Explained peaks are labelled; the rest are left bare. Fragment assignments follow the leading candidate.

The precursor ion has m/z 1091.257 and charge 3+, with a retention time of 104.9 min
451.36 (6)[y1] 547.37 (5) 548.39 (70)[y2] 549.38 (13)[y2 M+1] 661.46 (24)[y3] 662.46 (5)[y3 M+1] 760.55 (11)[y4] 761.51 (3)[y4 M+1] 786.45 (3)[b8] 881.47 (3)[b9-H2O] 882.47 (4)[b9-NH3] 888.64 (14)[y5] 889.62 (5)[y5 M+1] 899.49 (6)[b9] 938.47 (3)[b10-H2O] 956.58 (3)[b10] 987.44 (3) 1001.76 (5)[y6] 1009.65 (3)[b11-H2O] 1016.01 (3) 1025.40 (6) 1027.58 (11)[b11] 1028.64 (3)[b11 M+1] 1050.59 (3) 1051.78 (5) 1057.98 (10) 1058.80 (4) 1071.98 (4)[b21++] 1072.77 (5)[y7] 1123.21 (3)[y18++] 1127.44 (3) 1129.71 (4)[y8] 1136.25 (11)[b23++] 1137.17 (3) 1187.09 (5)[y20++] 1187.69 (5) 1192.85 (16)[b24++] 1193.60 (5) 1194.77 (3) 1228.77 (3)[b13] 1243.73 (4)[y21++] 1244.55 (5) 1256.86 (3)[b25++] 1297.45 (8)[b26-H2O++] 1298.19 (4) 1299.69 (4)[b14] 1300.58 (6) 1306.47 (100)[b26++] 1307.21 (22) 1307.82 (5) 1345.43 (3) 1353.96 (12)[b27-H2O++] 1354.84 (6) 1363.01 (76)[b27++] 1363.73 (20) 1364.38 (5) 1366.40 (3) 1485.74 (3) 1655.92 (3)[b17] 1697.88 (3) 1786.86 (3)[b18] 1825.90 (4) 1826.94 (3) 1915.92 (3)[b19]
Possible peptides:
- NEGVSSVLLGASNADQLMENIGAIQVLPK(tmtpro) [99%]
Mods: a TMTpro tag on K29 | Formula: C135[13C]7H240N36[15N]2O47S | Matched intensity: 76% | Cleavages seen: 17 of 28 | Species: Homo sapiens | Residues the ladder does not order: N1-L8, S12-N13, D15-L17, N20-I21

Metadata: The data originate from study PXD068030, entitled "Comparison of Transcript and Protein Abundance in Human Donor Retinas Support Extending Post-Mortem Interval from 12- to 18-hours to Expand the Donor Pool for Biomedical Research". This one is from Homo sapiens. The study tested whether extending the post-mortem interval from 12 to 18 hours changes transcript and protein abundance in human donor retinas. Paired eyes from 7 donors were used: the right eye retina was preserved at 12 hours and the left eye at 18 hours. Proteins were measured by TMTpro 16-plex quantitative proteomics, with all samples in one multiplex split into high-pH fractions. Experimental condition: material: retina (macular punch inferior to fovea); mixed in multiplex: post-mortem interval 12 h and 18 h, 7 donors; fraction: high pH fraction 29% acetonitrile. Digestion was done with trypsin. The mass spectrometer used was Orbitrap Eclipse, with CID as the fragmentation method. Fragment masses are of low resolution, good to about 0.5 m/z.